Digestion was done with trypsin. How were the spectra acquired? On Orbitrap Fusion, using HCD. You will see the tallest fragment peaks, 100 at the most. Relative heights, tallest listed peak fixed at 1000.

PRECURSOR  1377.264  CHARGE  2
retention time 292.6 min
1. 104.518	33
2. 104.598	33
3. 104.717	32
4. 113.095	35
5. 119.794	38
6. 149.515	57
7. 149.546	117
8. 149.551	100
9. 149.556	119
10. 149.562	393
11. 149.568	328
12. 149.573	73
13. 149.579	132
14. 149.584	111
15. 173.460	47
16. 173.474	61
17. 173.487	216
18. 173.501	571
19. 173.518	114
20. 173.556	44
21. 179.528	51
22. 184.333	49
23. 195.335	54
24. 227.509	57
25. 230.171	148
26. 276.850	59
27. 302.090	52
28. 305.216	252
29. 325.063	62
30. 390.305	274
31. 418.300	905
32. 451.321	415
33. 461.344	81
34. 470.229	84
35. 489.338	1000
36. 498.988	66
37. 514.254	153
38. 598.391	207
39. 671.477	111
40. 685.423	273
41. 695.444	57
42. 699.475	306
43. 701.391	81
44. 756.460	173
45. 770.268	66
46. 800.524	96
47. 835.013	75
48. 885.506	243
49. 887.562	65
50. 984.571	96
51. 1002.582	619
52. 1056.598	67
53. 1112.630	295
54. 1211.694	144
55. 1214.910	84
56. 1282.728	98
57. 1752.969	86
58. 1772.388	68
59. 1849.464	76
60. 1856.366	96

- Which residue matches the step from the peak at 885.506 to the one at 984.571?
  The difference is 99.065, which corresponds to valine (V), residue mass 99.068.

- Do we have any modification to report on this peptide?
  Yes, a TMTpro tag on the N-terminus and a TMTpro tag on K22.

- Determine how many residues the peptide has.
  22 residues long.

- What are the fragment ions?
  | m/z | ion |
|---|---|
| 305.216 | whole tag |
| 390.305 | a1 |
| 418.300 | b1 |
| 451.321 | y1 |
| 461.344 | a2 |
| 470.229 | int(PTEAA) |
| 489.338 | b2 |
| 514.254 | int(PITSD) |
| 598.391 | y2 |
| 671.477 | a4 |
| 685.423 | y3 |
| 699.475 | b4 |
| 756.460 | y4 |
| 800.524 | b5 |
| 885.506 | y5 |
| 887.562 | b6 |
| 984.571 | y6 |
| 1002.582 | b7 |
| 1112.630 | y8 |
| 1211.694 | y9 |
| 1282.728 | y10 |

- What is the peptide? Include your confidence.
  [TMTpro]-LAPITSDPTEAAAVGAVEASFK[TMTpro] (99%)